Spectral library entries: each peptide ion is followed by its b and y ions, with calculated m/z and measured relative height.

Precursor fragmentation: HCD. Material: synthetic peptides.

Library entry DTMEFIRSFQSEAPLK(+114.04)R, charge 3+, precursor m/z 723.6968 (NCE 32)
175.119[130] "y(1)+" | 217.082[300] "b(2)+" | 314.200[270] "y(4)++" | 348.122[60] "b(3)+" | 349.719[50] "y(5)++" | 417.257[60] "y(2)+" |
477.165[110] "b(4)+" | 530.341[70] "y(3)+" | 624.233[40] "b(5)+" | 627.394[999] "y(4)+" | 628.292[10] "b(10)++" | 698.431[450] "y(5)+" |
716.886[230] "y(11)++" | 773.428[370] "y(12)++" | 827.473[170] "y(6)+" | 846.963[799] "y(13)++" | 893.419[70] "b(7)+" | 911.484[919] "y(14)++" |
914.505[370] "y(7)+" | 977.004[559] "y(15)++" | 980.451[60] "b(8)+" | 1042.564[80] "y(8)+" | 1127.519[110] "b(9)+" | 1189.632[20] "y(9)+" |
1255.578[90] "b(10)+" | 1276.664[30] "y(10)+" | 1342.610[20] "b(11)+" | 1471.652[30] "b(12)+" | 1542.689[30] "b(13)+"

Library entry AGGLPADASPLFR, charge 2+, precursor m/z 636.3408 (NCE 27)
175.119[10] "y(1)+" | 186.087[120] "b(3)+" | 299.171[120] "b(4)+" | 396.224[20] "b(5)+" | 467.261[10] "b(6)+" | 487.259[999] "y(9)++" |
532.324[70] "y(4)+" | 543.801[20] "y(10)++" | 619.356[60] "y(5)+" | 690.393[80] "y(6)+" | 805.420[130] "y(7)+" | 876.457[100] "y(8)+" |
973.510[899] "y(9)+"

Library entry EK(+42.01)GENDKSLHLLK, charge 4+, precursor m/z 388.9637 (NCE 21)
147.113[40] "y(1)+" | 255.674[20] "y(4)++" | 260.197[20] "y(2)+" | 355.732[50] "y(6)++" | 356.545[50] "y(9)+++" | 373.281[60] "y(3)+" |
399.559[40] "y(10)+++" | 418.566[999] "y(11)+++" | 419.779[20] "y(7)++" | 469.581[20] "b(12)+++" | 475.268[70] "y(12)+++" | 477.293[30] "y(8)++" |
510.340[20] "y(4)+" | 534.314[80] "y(9)++" | 627.346[20] "y(11)++"

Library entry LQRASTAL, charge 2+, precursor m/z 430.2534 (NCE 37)
132.102[999] "y(1)+" | 203.139[280] "y(2)+" | 242.150[130] "b(2)+" | 398.251[240] "b(3)+" | 469.288[130] "b(4)+" | 556.320[240] "b(5)+" |
618.357[150] "y(6)+" | 657.368[549] "b(6)+" | 728.405[320] "b(7)+" | 746.416[190] "y(7)+"

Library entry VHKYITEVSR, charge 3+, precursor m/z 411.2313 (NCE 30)
175.119[260] "y(1)+" | 181.113[20] "y(3)++" | 237.135[380] "b(2)+" | 262.151[420] "y(2)+" | 264.650[20] "b(4)++" | 296.158[50] "y(5)++" |
361.219[969] "y(3)+" | 365.230[100] "b(3)+" | 371.716[20] "b(6)++" | 490.262[999] "y(4)+" | 498.280[150] "y(8)++" | 528.293[280] "b(4)+" |
529.287[100] "b(9)++" | 566.809[310] "y(9)++" | 591.310[979] "y(5)+" | 641.377[60] "b(5)+" | 704.394[180] "y(6)+" | 867.457[450] "y(7)+" |
871.467[20] "b(7)+" | 995.552[80] "y(8)+"

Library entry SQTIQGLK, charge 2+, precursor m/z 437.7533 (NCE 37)
147.113[679] "y(1)+" | 216.098[769] "b(2)+" | 260.197[220] "y(2)+" | 279.684[20] "y(5)++" | 317.146[100] "b(3)+" | 317.218[999] "y(3)+" |
445.277[609] "y(4)+" | 558.361[420] "y(5)+" | 659.409[989] "y(6)+"

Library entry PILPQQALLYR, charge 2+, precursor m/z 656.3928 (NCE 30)
175.119[40] "y(1)+" | 211.144[639] "b(2)+" | 324.228[220] "b(3)+" | 338.182[20] "y(2)+" | 451.266[30] "y(3)+" | 494.782[310] "y(8)++" |
551.324[160] "y(9)++" | 564.350[30] "y(4)+" | 635.388[50] "y(5)+" | 891.505[60] "y(7)+" | 988.557[999] "y(8)+" | 1101.641[210] "y(9)+" |
1214.726[30] "y(10)+"

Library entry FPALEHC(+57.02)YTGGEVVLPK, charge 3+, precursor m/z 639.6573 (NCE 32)
147.113[100] "y(1)+" | 244.166[999] "y(2)+" | 245.128[150] "b(2)+" | 316.166[70] "b(3)+" | 348.179[10] "b(6)++" | 357.250[210] "y(3)+" |
428.195[100] "b(7)++" | 429.250[10] "b(4)+" | 456.318[60] "y(4)+" | 509.726[30] "b(8)++" | 555.386[60] "y(5)+" | 558.292[20] "b(5)+" |
560.250[20] "b(9)++" | 588.761[10] "b(10)++" | 611.810[20] "y(11)++" | 680.340[160] "y(12)++" | 681.793[250] "b(12)++" | 684.429[30] "y(6)+" |
695.351[60] "b(6)+" | 731.327[90] "b(13)++" | 741.451[80] "y(7)+" | 744.861[50] "y(13)++" | 798.472[320] "y(8)+" | 801.403[150] "y(14)++" |
836.922[360] "y(15)++" | 855.382[30] "b(7)+" | 885.448[280] "y(16)++" | 899.520[250] "y(9)+" | 1018.445[30] "b(8)+" | 1062.583[140] "y(10)+" |
1119.493[40] "b(9)+" | 1222.614[80] "y(11)+" | 1233.536[10] "b(11)+" | 1362.578[50] "b(12)+" | 1461.647[40] "b(13)+"

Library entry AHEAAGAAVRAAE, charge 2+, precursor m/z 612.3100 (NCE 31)
209.103[999] "b(2)+" | 338.146[549] "b(3)+" | 409.183[230] "b(4)+" | 446.236[40] "y(4)+" | 467.746[30] "b(10)++" | 480.220[170] "b(5)+" |
503.265[50] "b(11)++" | 537.242[50] "b(6)+" | 538.783[70] "b(12)++" | 545.304[40] "y(5)+" | 576.791[330] "y(12)++" | 608.279[50] "b(7)+" |
616.341[100] "y(6)+" | 679.316[30] "b(8)+" | 687.378[70] "y(7)+" | 744.400[440] "y(8)+" | 778.384[10] "b(9)+" | 815.437[400] "y(9)+" |
886.474[609] "y(10)+" | 1015.517[849] "y(11)+"